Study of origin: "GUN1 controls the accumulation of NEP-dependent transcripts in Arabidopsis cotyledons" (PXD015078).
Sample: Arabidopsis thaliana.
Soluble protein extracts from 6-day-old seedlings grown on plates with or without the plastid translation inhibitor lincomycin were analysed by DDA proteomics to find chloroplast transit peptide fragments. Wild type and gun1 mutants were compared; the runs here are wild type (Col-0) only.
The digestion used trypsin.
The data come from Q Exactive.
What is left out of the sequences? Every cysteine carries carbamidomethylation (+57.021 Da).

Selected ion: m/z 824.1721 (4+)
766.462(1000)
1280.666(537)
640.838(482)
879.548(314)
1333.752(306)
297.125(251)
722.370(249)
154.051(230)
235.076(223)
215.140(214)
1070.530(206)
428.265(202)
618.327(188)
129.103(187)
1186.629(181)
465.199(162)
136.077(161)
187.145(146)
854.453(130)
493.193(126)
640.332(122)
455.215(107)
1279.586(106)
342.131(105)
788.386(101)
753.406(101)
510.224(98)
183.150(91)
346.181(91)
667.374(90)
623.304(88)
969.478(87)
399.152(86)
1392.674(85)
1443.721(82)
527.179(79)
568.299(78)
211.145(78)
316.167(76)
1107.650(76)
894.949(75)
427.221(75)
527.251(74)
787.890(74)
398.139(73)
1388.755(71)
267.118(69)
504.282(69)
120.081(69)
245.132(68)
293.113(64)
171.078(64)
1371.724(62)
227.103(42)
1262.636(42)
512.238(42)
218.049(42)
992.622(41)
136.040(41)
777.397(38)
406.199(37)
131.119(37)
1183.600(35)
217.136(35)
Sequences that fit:
1. SM(ox)YELLKPDGELITLMYPITDHVGGPPYK, 0.99
Mods: oxidation on M2
Formula: C151H233N33O45S2
Error: +5.9 ppm
Explained intensity: 43%
Bond coverage: 15 of 28
Protein: Thiocyanate methyltransferase 1 (HOL1, Q0WP12)
Precursor neutral mass: 3292.659 Da
Order not shown by the fragments: S1-M2, L5-E11, T14-L15, H22-V23, P26-K29
What each peak is:
  504.282 y4
  618.327 y6
  854.453 y8
  969.478 y9
  1070.530 y10
  1183.600 y11
  1280.666 y12
  640.838 y12^2+
  1443.721 y13
  722.370 y13^2+
  787.890 y14^2+
  894.949 y16^2+
  235.076 b2
  398.139 b3
  527.179 b4
  1279.586 b11
  1392.674 b12
  129.103 y1-H2O
  527.251 y10-NH3^2+
  1262.636 y12-H2O
  171.078 b2-CH4SO
  346.181 int TLM
  399.152 int PDGE
  406.199 int YEL
  427.221 int PITD
  512.238 int PDGEL
  136.077 Y immonium
  788.386 y14^2+ 13C